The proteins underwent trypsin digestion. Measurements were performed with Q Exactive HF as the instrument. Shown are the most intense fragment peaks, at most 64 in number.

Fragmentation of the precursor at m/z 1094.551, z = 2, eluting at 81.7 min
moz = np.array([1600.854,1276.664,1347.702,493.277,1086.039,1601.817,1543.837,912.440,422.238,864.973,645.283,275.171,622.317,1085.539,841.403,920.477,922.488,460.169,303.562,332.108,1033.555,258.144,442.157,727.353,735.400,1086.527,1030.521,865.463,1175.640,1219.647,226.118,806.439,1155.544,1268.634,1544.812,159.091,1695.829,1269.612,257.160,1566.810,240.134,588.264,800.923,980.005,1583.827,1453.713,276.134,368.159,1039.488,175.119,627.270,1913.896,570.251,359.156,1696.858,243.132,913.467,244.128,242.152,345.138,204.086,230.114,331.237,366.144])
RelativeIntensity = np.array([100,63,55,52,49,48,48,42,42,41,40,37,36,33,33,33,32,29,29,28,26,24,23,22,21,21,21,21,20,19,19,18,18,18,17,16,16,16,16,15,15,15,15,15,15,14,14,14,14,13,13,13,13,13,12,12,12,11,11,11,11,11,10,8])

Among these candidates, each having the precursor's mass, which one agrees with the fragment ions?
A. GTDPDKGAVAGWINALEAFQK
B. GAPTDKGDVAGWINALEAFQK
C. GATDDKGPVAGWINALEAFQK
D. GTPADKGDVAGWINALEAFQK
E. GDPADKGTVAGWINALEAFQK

Choice C (GATDDKGPVAGWINALEAFQK). Match counts for b and y ions: 19 for A, 21 for B, 31 for C, 19 for D and 19 for E.

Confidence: 99%
Marked peaks: 1600.854 -> y15+, 1276.664 -> y11+, 1347.702 -> y12+, 493.277 -> y4+, 1086.039 -> parent-NH3++, 1543.837 -> y14+, 912.440 -> b10+, 422.238 -> y3+, 864.973 -> y16++, 645.283 -> b7+, 275.171 -> y2+, 622.317 -> y5+, 1085.539 -> parent-H2O++, 841.403 -> b9+, 920.477 -> y8+, 922.488 -> y17++, 460.169 -> b5+, 332.108 -> internal TDD, 1033.555 -> y9+, 258.144 -> y2-NH3+, 442.157 -> b5-H2O+, 727.353 -> b15++, 735.400 -> y6+, 1030.521 -> y19++, 1219.647 -> y10+, 806.439 -> y7+, 1155.544 -> b12+, 1268.634 -> b13+, 159.091 -> Imm-W, 1695.829 -> b17+, 257.160 -> y2-H2O+, 1566.810 -> b16+, 588.264 -> b6+, 800.923 -> y15++, 980.005 -> y18++, 1583.827 -> y15-NH3+, 1453.713 -> b15+, 276.134 -> internal FQ, 627.270 -> b7-H2O+, 570.251 -> b6-H2O+, 359.156 -> internal DDK, 243.132 -> internal LE, 913.467 -> y17-H2O++, 244.128 -> internal DK, 345.138 -> b4+, 230.114 -> b3+